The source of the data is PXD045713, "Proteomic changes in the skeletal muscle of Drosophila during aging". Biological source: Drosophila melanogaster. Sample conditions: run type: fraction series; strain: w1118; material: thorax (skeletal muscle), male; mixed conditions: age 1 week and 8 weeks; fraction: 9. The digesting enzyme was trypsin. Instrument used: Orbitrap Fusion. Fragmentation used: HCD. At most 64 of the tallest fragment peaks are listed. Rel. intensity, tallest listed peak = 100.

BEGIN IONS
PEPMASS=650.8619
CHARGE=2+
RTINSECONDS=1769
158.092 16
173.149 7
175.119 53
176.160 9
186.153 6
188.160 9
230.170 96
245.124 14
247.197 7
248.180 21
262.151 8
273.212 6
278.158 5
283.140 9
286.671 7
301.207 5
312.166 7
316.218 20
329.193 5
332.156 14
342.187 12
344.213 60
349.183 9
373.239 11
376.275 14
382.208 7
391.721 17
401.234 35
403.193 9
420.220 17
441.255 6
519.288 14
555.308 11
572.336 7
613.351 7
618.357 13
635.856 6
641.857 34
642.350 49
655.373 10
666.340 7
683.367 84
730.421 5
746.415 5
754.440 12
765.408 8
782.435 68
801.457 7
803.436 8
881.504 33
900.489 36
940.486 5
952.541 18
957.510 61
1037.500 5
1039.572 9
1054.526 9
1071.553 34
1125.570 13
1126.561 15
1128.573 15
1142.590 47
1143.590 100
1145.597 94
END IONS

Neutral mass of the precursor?
1299.709 Da; that is (m/z − 1.00728) times 2.

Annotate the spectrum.
230.170: tag ion, 683.367: b5, 782.435: b6, 957.510: y10, 344.213: b1, 175.119: y1, 642.350: p-NH3²⁺, 900.489: y9, 401.234: b2, 641.857: p-H2O²⁺, 881.504: b7, 316.218: a1, 952.541: b8, 420.220: y4, 158.092: y1-NH3, 332.156: y3-NH3, 245.124: y2-NH3, 519.288: y5, 618.357: y6, 754.440: a6, 555.308: b4, 373.239: a2, 655.373: a5, 349.183: y3, 403.193: y4-NH3, 1039.572: b9, 283.140: int(PGQ), 262.151: y2, 765.408: b6-NH3, 803.436: y8, 666.340: b5-NH3, 382.208: int(PGQV), 940.486: y10-NH3, 746.415: y7

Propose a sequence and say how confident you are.
[TMT6plex]-NGPGQVVASSR
Certainty: confident, 99%

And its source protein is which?
Adenylate cyclase type 2 (Ac76E, Q9VW60), residues 886 to 896.